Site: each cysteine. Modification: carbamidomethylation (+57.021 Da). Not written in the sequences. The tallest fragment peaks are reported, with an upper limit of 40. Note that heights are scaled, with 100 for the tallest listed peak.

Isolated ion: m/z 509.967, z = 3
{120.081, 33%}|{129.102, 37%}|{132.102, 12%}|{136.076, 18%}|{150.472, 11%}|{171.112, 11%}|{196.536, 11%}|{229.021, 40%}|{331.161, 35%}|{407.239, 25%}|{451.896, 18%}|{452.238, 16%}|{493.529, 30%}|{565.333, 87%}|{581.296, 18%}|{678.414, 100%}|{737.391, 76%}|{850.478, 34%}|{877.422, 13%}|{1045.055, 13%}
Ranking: {"KEPPLLLGVLHPNT": 0.90}
Formula: C71H118N18O19 | Monoisotopic mass: 1526.8821 Da | Cleavages seen: 5 of 13 | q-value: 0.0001 | Protein: Adipocyte plasma membrane-associated protein (APMAP, Q9HDC9) | Residues: 73-86 | Species: Homo sapiens | Neutral mass: 1526.879 Da | Order taken from the database: K1-L5, G8-V9, L10-H11, P12-T14
Interpreted peaks: 171.112 is int LG, 331.161 is y3, 407.239 is int GVLH, 565.333 is b5, 581.296 is y5, 678.414 is b6, 737.391 is y7, 850.478 is y8

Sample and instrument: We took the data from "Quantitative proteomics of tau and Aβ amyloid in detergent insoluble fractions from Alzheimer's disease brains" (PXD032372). The material is from Homo sapiens. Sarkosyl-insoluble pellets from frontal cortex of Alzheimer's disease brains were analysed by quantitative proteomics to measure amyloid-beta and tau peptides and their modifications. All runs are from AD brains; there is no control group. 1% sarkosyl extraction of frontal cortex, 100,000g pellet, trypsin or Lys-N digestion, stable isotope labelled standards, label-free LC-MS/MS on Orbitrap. Proteolysis: Lys-N. The peptide ions were fragmented by HCD; the mass spectrometer was Orbitrap Eclipse.